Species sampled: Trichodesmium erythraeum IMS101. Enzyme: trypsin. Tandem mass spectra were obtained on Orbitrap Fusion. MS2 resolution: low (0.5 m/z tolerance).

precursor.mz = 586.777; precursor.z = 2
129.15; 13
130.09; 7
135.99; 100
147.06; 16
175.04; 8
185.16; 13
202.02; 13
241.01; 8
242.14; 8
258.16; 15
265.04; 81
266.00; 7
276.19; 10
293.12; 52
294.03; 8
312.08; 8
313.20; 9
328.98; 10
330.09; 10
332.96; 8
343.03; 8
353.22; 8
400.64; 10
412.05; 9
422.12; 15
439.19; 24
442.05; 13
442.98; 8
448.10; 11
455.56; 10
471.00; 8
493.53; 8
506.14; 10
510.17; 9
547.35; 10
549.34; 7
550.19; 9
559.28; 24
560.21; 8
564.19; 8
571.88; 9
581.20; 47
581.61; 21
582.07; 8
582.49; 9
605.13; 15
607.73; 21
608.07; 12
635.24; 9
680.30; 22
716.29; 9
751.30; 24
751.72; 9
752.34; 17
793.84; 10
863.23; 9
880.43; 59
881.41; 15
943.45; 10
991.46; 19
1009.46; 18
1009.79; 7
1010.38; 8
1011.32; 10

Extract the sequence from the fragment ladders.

Precursor record: m/z 586.777 | charge 2+ | neutral mass 1171.539 Da.

y series | from C-terminus | start H2O + H+ (19.018):
y1 147.06: +128.04 = K/Q
y2 276.19: +129.13 = E
y3 439.19: +163.00 = Y
y4 510.17: +70.98 = A
y5 581.20: +71.03 = A
y6 680.30: +99.10 = V
y7 751.30: +71.00 = A
y8 880.43: +129.13 = E
y9 1009.46: +129.03 = E
Intact peptide (MH+) less the final y ion: 163.09 = Y

b ions read from the N-terminal end; the starting point is a proton (1.007):
b2 293.12: +292.11 = a gap that could be E + Y
b3 422.12: +129.00 = E

Assigned peptide YEEAVAAYEK, theoretical mass 1171.540 Da. Caveat: nothing in these steps tells K from Q.

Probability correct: 0.99
Peak labels:
265.04	a2
880.43	y8
293.12	b2
581.20	y5
439.19	y3
751.30	y7
680.30	y6
991.46	y9-H2O
1009.46	y9
147.06	y1
258.16	y2-H2O
881.41	y8 13C
422.12	b3
129.15	y1-H2O
276.19	y2
510.17	y4
716.29	b7-H2O
635.24	a6